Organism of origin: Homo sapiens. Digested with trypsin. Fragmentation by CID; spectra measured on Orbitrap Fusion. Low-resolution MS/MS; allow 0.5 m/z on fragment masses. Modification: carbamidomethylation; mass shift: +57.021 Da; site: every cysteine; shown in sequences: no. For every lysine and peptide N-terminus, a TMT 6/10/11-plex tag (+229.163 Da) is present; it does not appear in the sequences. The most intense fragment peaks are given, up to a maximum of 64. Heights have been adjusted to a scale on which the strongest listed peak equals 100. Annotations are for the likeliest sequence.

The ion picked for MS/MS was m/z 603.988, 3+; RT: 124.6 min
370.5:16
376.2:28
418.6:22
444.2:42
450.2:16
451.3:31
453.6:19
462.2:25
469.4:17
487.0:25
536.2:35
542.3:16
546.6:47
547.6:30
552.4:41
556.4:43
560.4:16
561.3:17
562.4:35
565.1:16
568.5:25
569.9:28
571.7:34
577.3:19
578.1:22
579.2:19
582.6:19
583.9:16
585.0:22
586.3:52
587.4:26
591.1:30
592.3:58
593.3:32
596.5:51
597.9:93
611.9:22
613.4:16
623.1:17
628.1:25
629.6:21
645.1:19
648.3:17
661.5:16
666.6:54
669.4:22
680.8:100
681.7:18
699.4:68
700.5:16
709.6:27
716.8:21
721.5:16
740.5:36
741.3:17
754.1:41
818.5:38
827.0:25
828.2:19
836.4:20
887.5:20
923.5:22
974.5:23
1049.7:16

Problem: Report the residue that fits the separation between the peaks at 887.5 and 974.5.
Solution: Taking the difference yields 87.0, in agreement with serine (S), residue mass 87.0.

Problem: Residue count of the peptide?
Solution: Number of residues: 13.

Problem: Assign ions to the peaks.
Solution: 680.8 [b10 2+], 597.9 [p-H2O 3+], 699.4 [y5], 556.4 [b8 2+], 444.2 [b6 2+ or b2], 754.1 [b11 2+], 552.4 [y4], 818.5 [b12 2+], 740.5 [b5], 536.2 [y8 2+], 571.7 [y9 2+], 451.3 [y3], 462.2 [y7 2+], 974.5 [b7], 418.6 [y6 2+], 669.4 [b4], 923.5 [y7], 887.5 [b6], 836.4 [y6], 741.3 [b5 isotope], 700.5 [y5 isotope]

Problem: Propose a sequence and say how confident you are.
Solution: LTPQAFSHFTFER
Confidence in the match: 0.99
Other candidates: n/a